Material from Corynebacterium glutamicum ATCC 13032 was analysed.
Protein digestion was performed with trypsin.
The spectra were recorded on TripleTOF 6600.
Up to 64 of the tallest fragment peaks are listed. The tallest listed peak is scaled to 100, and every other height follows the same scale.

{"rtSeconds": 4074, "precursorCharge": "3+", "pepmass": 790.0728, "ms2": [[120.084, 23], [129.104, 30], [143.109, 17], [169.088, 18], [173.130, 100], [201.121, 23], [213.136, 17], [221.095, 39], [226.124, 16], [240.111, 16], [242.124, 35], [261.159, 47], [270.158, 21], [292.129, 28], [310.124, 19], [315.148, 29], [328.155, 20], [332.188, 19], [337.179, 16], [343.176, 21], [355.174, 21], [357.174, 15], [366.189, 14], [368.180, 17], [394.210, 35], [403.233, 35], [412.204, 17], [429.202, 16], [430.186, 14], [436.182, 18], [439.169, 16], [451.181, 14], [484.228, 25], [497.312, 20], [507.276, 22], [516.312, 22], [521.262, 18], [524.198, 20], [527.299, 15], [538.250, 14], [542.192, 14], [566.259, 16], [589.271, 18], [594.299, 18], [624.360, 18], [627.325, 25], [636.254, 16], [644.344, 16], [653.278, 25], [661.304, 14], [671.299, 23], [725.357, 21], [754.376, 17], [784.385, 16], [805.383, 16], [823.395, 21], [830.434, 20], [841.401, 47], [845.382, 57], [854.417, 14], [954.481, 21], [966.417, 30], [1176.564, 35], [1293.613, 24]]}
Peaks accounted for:
- y2 +NK, 261.16
- y3 +A, 332.19
- y4 +A, 403.23
- y5 +I, 516.31
- y8 +GEQ, 830.43
- b2 +TV, 201.12
- b4 +ND, 430.19
- b7 +PGS, 671.30
- b8 +L, 784.39
- b9 +G, 841.40
- b10 +I, 954.48
- b6-H2O, 566.26
- b7-H2O, 653.28
- b9-H2O, 823.40
- a2, 173.13
Possible sequences:
#1 TVNDPGSLGIVLGGSGNGEQIAANK | probable, 90%
Formula: C99H166N30O37; Calculated monoisotopic mass: 2367.2030 Da; Precursor error: -2.7 ppm; Bonds covered: 11 of 24; Source protein: Ribose-5-phosphate isomerase B (Cgl2423, Q8NMZ0); Position in protein: 54-78